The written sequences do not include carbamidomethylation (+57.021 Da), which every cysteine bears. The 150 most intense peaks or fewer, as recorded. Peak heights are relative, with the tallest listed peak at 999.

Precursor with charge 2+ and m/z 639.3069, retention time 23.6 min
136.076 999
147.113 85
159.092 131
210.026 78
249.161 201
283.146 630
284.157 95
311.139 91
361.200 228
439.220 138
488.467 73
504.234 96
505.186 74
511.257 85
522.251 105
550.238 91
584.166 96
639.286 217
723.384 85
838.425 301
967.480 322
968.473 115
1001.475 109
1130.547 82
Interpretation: FYEGQLTYEK - 99%
PTMs: none
Chemical formula: C60H84N12O19
Monoisotopic mass: 1276.5976 Da
Bonds covered: 5 of 9
Peak assignments: 136.076 imm Y | 283.146 a2 | 967.480 y8 | 838.425 y7 | 439.220 y3 | 522.251 y4-H2O | 311.139 b2 | 147.113 y1 | 1130.547 y9

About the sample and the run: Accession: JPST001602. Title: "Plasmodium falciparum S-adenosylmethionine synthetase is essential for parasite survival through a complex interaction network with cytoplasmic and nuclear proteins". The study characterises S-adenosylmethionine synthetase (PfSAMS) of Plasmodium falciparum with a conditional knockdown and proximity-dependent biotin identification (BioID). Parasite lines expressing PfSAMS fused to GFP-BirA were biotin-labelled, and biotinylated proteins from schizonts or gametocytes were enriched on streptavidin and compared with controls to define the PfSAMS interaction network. Experimental condition: organism: Plasmodium falciparum; strain: NF54; extract: streptavidin pull-down of biotinylated proteins; method: nanoLC-MS/MS Orbitrap Exploris 480 DDA positive mode. Proteins were cut into peptides with trypsin. MS2 fragmentation method: HCD.